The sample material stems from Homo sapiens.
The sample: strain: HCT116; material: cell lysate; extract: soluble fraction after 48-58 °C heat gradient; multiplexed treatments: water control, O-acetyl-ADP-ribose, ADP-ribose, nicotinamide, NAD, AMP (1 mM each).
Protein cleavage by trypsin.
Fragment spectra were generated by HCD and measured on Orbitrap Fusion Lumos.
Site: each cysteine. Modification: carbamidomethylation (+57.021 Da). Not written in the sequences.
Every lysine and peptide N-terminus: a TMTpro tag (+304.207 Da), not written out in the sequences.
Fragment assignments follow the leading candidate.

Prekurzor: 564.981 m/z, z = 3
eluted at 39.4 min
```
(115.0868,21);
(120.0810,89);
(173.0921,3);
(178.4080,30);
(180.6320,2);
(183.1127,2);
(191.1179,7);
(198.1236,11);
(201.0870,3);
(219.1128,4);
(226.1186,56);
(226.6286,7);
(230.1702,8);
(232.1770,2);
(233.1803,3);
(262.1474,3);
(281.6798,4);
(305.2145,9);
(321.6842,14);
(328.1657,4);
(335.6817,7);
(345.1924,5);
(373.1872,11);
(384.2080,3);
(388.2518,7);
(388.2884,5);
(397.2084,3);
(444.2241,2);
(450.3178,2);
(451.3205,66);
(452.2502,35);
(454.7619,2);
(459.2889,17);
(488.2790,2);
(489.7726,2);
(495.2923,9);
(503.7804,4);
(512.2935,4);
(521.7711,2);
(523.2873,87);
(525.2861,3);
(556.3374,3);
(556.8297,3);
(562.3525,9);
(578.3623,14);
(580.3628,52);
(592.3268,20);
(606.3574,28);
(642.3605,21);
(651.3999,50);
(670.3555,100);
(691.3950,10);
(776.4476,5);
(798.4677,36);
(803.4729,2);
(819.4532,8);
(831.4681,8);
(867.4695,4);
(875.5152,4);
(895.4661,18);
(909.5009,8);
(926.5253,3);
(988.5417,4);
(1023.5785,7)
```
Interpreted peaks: 451.32 [y1], 580.36 [y2], 651.40 [y3], 798.47 [y4], 926.53 [y5], 1023.58 [y6], 512.29 [y6(2+)], 452.25 [b1], 523.29 [b2], 670.36 [b3], 895.47 [b5], 562.35 [y2-H2O], 281.68 [y2-H2O(2+)], 909.50 [y5-NH3], 454.76 [y5-H2O(2+)], 503.78 [y6-NH3(2+)], 459.29 [b2-CH4SO], 606.36 [b3-CH4SO], 831.47 [b5-CH4SO], 495.29 [a2], 642.36 [a3], 867.47 [a5], 173.09 [int. AE-CO], 191.12 [int. AF-CO], 198.12 [int. PQ-CO], 201.09 [int. AE], 219.11 [int. AF], 226.12 [int. PQ], 373.19 [int. FPQ], 444.22 [int. AFPQ], 120.08 [immonium F], 305.21 [cleaved tag]
Candidate sequences: {"M[Oxidation]AFPQFAEK": "very strong"}
Theoretical neutral mass: 1691.9202 Da | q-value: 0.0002 | Protein match: Ubiquitin carboxyl-terminal hydrolase 14 (USP14, P54578) | Measured neutral mass: 1691.921 Da